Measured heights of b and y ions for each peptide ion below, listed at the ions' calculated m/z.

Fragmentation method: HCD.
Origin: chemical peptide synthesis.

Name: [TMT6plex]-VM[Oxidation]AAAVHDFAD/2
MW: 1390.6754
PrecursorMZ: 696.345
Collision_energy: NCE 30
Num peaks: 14
205.082 2 y2
329.239 3 b1
352.156 3 y6(2+)
463.260 17 b7(2+)
520.773 100 b8(2+)
547.311 2 b3
594.308 33 b9(2+)
604.236 11 y5
618.348 4 b4
629.826 23 b10(2+)
689.385 19 b5
703.305 1 y6
788.454 34 b6
925.513 2 b7

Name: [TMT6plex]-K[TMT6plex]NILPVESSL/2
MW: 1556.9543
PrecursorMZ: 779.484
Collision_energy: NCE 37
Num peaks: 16
132.102 19 y1
219.134 48 y2
306.166 5 y3
435.209 5 y4
512.850 86 b5(2+)
562.384 95 b6(2+)
587.428 33 b1
626.905 90 b7(2+)
631.330 24 y6
670.421 29 b8(2+)
701.471 95 b2
713.937 5 b9(2+)
814.555 100 b3
927.639 100 b4
1024.692 5 b5
1123.760 10 b6

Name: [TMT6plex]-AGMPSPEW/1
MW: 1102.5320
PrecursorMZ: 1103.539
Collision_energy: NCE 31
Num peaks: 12
205.097 1 y1
301.207 12 b1
334.140 2 y2
358.229 34 b2
431.193 33 y3
489.269 100 b3
518.225 6 y4
586.322 8 b4
615.277 19 y5
673.354 47 b5
746.318 2 y6
899.449 22 b7

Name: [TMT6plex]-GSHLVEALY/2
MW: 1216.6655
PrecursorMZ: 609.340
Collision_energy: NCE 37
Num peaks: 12
182.081 5 y1
295.165 5 y2
312.687 80 b4(2+)
362.221 39 b5(2+)
374.224 5 b2
426.742 87 b6(2+)
462.261 30 b7(2+)
511.283 100 b3
624.367 33 b4
723.435 7 b5
852.478 9 b6
923.515 5 b7

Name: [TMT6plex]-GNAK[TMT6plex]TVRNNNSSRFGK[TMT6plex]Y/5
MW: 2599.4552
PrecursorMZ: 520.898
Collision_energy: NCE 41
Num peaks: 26
182.081 25 y1
287.192 13 b1
372.218 6 y4(2+)
395.920 26 b7(3+)
401.235 43 b2
415.268 100 b4(2+)
433.935 7 b8(3+)
450.269 6 y5(2+)
465.792 89 b5(2+)
471.949 24 b9(3+)
472.272 27 b3
493.785 21 y6(2+)
509.963 27 b10(3+)
515.326 48 b6(2+)
524.613 5 y11(3+)
537.301 41 y7(2+)
538.974 22 b11(3+)
539.339 40 y2
567.985 31 b12(3+)
591.318 12 y13(3+)
594.322 56 y8(2+)
596.361 91 y3
651.344 26 y9(2+)
688.048 10 b15(3+)
708.365 44 y10(2+)
743.429 50 y4

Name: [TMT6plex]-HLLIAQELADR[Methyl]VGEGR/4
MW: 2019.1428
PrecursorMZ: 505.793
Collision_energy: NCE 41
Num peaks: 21
175.119 14 y1
184.118 4 b1(2+)
232.140 30 y2
240.660 8 b2(2+)
297.202 10 b3(2+)
344.198 35 y6(2+)
353.744 3 b4(2+)
367.229 91 b1
401.712 3 y7(2+)
418.204 14 y4
437.230 11 y8(2+)
480.313 100 b2
493.773 23 y9(2+)
517.273 12 y5
558.294 22 y10(2+)
593.397 64 b3
622.323 19 y11(2+)
657.842 41 y12(2+)
706.481 8 b4
714.384 13 y13(2+)
777.518 4 b5

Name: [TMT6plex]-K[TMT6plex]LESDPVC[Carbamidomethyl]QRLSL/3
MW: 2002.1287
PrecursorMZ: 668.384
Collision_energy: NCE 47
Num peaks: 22
132.102 7 y1
219.134 10 y2
294.218 28 b1(2+)
350.760 11 b2(2+)
415.281 26 b3(2+)
458.797 9 b4(2+)
488.319 5 y4
516.310 100 b5(2+)
564.837 15 b6(2+)
587.428 9 b1
614.371 5 b7(2+)
616.378 4 y5
694.386 3 b8(2+)
700.512 2 b2
776.408 7 y6
829.555 2 b3
875.477 12 y7
916.587 2 b4
972.530 42 y8
1031.614 7 b5
1174.589 1 y10
1303.631 1 y11

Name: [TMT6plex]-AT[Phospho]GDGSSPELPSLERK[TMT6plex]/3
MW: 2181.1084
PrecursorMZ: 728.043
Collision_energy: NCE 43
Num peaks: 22
266.692 19 y2(2+)
301.207 60 b1
331.213 3 y3(2+)
376.276 100 y1
387.755 6 y4(2+)
479.798 33 y6(2+)
482.221 5 b2
532.377 13 y2
536.340 29 y7(2+)
649.388 15 y9(2+)
654.270 6 b4
661.419 4 y3
692.904 5 y10(2+)
711.291 4 b5
764.930 8 y12(2+)
861.536 6 y5
958.588 42 y6
1071.672 8 y7
1200.715 3 y8
1297.768 16 y9
1384.800 3 y10
1528.853 3 y12